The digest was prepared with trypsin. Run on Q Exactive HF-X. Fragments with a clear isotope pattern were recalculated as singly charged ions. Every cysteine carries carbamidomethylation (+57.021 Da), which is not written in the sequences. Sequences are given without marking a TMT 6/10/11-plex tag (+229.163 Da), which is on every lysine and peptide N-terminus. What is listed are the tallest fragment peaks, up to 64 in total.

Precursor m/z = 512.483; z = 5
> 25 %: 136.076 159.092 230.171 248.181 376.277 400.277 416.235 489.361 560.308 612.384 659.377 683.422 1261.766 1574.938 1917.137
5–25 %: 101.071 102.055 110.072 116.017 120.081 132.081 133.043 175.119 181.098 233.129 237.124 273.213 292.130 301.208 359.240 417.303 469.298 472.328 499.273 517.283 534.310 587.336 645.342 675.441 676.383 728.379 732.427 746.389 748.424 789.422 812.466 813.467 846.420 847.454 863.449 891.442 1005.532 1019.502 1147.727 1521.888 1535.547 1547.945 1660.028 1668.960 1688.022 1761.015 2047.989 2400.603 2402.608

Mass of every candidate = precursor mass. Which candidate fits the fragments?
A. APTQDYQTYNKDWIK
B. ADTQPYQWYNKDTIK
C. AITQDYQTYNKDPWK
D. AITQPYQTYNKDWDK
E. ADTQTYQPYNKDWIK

E: ADTQTYQPYNKDWIK. Tally of matched b and y ions: 6 for A, 6 for B, 2 for C, 2 for D and 11 for E.

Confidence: 99%
Annotated peaks:
101.071 → immonium Q
136.076 → immonium Y
159.092 → immonium W
230.171 → whole tag
273.213 → a1
301.208 → b1
376.277 → y1
416.235 → b2
489.361 → y2
499.273 → b3-H2O
517.283 → b3
587.336 → int(NKD)
645.342 → b4
659.377 → int(KDW)
675.441 → y3
728.379 → b5-H2O
732.427 → int(PYNK)
746.389 → b5
847.454 → int(PYNKD)
891.442 → b6-H2O
1019.502 → b7-H2O
1147.727 → y5
1261.766 → y6
1521.888 → y8